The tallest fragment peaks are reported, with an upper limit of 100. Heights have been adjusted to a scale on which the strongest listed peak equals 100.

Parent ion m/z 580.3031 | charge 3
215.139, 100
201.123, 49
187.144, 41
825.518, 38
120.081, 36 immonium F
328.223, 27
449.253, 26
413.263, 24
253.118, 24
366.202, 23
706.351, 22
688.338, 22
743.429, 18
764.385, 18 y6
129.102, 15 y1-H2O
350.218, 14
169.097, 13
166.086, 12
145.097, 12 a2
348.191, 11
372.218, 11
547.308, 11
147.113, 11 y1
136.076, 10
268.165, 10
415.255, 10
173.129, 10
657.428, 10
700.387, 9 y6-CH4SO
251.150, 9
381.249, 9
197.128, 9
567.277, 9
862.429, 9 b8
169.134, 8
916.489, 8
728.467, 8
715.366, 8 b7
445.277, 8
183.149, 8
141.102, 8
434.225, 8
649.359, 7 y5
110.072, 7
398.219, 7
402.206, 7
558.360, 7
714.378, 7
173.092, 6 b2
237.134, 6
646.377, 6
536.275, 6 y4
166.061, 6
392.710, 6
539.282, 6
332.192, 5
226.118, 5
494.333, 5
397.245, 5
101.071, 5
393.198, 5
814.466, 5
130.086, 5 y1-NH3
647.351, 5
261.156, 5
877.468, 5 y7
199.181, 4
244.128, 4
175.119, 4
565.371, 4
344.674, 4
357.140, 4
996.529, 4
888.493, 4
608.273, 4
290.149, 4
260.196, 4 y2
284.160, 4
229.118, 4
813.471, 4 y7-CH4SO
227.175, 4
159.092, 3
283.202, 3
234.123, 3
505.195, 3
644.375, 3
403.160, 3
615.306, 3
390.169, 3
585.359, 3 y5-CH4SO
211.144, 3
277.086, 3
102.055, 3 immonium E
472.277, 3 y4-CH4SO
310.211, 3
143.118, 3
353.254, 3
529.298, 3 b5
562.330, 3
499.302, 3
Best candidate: TADKIEGFLDIM[Oxidation]EIK
Estimated probability: 90%
PTMs: oxidation on M12 | Elemental formula: C77H127N17O26S | Theoretical neutral mass: 1737.8859 Da | Intensity explained: 16% | Protein match: 1-phosphatidylinositol 4,5-bisphosphate phosphodiesterase gamma-2 (Plcg2, Q8CIH5) | Protein positions: 57-71 | Taxon: Mus musculus | Residues the ladder does not order: T1-A2, D3-I5, E6-G7, M12-E13

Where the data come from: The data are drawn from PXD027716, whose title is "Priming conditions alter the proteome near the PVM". The sample is from Mus musculus. Recorded for this sample: strain: T. gondii ME49 expressing GFP and luciferase; material: bone marrow-derived dendritic cells; treatment: Toxoplasma gondii infection; time: 2 h post-infection. Proteins were digested with trypsin. Run on Q Exactive HF, fragmented with HCD.